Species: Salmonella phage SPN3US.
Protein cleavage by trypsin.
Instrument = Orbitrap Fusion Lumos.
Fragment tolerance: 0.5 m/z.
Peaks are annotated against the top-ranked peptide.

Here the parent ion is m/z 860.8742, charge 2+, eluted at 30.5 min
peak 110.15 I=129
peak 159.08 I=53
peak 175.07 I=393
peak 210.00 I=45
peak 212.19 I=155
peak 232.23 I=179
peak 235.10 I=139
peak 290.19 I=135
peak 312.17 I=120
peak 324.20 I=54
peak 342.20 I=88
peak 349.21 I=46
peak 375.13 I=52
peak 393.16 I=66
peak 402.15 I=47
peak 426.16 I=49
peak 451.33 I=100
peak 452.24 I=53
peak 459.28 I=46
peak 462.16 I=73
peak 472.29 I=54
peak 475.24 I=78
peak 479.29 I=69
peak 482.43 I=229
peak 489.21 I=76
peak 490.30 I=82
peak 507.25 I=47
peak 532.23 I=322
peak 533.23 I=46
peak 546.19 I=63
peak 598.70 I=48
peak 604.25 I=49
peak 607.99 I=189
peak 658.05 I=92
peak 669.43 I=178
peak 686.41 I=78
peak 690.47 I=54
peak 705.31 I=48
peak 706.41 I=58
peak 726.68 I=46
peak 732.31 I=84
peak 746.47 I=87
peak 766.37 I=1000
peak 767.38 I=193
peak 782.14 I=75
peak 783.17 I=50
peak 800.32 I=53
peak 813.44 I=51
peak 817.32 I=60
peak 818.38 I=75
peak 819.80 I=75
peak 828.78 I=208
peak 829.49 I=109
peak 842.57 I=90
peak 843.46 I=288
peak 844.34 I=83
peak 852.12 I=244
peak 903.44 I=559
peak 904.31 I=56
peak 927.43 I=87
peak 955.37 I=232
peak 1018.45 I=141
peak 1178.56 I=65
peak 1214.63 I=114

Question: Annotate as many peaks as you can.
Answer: y1 = 175.07; y2 = 232.23; y5 = 475.24; y6 = 532.23; y7 = 669.43; y8 = 766.37; y9 = 903.44; y10 = 1018.45; y12 = 1214.63; y12(2+) = 607.99; y14(2+) = 746.47; b2 = 159.08; b4 = 393.16; b5 = 507.25; b6 = 604.25; b8 = 818.38; b9 = 955.37; b3-H2O = 212.19; b4-H2O = 375.13; b5-H2O = 489.21; b5-NH3 = 490.30; b7-NH3 = 686.41; b8-H2O = 800.32; a5 = 479.29; a9 = 927.43; parent-H2O(2+) = 852.12; H immonium = 110.15; y6 isotope = 533.23; y8 isotope = 767.38; y9 isotope = 904.31

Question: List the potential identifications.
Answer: GTAM[Dioxidation]NPVDHPHGGGEGR (highly likely, 90%)

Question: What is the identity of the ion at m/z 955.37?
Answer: Peak m/z 955.37 -> b9: the first 9 residues (GTAMNPVDH), charge 1+.

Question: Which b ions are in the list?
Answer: b2, b4, b5, b6, b8 and b9.

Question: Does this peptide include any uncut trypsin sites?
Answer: The peptide contains none.